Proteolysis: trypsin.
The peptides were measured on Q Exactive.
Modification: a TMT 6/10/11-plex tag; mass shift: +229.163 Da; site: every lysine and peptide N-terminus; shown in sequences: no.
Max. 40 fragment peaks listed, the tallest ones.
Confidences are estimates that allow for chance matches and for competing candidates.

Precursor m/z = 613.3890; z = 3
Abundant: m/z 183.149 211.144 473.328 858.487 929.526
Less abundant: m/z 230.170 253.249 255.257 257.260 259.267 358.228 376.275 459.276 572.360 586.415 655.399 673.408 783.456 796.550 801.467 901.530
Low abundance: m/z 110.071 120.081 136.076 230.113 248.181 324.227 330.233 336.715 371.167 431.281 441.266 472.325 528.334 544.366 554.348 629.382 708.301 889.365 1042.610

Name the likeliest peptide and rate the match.
QTLTQGAIPLIPK (prob. 99%)

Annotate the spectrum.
{"183.149": "int. IP-CO", "211.144": "int. IP", "230.113": "int. TQ", "230.170": "tag ion", "324.227": "int. IPL", "330.233": "a1", "358.228": "b1", "376.275": "y1", "431.281": "a2", "441.266": "b2-H2O", "459.276": "b2", "473.328": "y2", "544.366": "a3", "554.348": "b3-H2O", "572.360": "b3", "586.415": "y3", "655.399": "b4-H2O", "673.408": "b4", "783.456": "b5-H2O", "796.550": "y5", "801.467": "b5", "858.487": "b6", "901.530": "a7", "929.526": "b7", "1042.610": "b8"}

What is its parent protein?
NADH dehydrogenase [ubiquinone] 1 beta subcomplex subunit 7 (KIW84_066230, A0A9D5A8C7, Pisum sativum), residues 86 to 98.

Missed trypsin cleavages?
Missed sites: 0.

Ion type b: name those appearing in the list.
b1, b2, b3, b4, b5, b6, b7 and b8.

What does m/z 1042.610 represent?
Ion: b8. m/z: 1042.610. Corresponds to the first 8 residues (QTLTQGAI), charge 1+.